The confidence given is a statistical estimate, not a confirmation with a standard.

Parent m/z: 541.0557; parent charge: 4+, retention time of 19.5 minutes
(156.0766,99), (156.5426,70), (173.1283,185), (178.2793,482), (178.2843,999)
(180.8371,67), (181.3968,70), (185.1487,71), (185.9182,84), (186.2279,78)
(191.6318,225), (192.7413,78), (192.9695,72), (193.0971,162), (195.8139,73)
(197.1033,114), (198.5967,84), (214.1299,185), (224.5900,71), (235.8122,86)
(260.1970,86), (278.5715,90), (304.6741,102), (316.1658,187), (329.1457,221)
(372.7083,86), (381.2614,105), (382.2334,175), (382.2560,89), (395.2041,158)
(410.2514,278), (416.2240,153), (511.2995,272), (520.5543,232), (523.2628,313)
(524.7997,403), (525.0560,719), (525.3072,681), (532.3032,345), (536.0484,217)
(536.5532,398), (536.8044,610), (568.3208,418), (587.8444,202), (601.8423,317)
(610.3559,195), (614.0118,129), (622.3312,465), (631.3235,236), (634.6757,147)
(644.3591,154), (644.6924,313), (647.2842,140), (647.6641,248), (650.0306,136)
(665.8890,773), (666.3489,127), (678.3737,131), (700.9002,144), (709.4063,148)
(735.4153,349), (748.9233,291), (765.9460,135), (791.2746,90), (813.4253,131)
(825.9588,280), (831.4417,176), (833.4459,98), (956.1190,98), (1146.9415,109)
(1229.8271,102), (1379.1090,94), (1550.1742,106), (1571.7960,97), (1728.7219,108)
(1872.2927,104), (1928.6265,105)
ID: GRPVTGPGNRPLKSLSHM[Oxidation]LK (99%)
Calculated mass: 2160.1950 Da; Mass error: -0.6 ppm; Share of listed intensity explained: 44%; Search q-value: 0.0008; Order taken from the database: G1-R2, P3-V4, G8-L12, S16-M18, L19-K20
Marked peaks: {"260.1970": "y_2", "631.3235": "y_5", "316.1658": "y_5++", "372.7083": "y_6++", "831.4417": "y_7", "416.2240": "y_7++", "748.9233": "y_13++", "825.9588": "y_15++", "650.0306": "y_18+++", "214.1299": "b_2", "410.2514": "b_4", "511.2995": "b_5", "568.3208": "b_6", "601.8423": "b_12++", "665.8890": "b_13++", "709.4063": "b_14++", "765.9460": "b_15++", "634.6757": "b_18+++", "813.4253": "y_7-H2O", "197.1033": "b_2-NH3", "382.2560": "a_4", "525.0560": "precursor-CH4SO++++", "536.5532": "precursor-H2O++++", "525.3072": "precursor-CH4SO++++ isotope", "536.8044": "precursor-H2O++++ isotope"}

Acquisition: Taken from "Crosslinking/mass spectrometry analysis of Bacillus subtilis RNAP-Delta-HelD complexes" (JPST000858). The sample: organism: Bacillus subtilis; material: purified RNA polymerase complex; genotype: RNAP from helD and rpoE (delta) deletion strain; treatment: none (RNAP alone); extract: SEC-enriched crosslinked peptides; fraction: SEC fraction 8. Digestion enzyme: trypsin. Mass spectrometer: Orbitrap Fusion Lumos.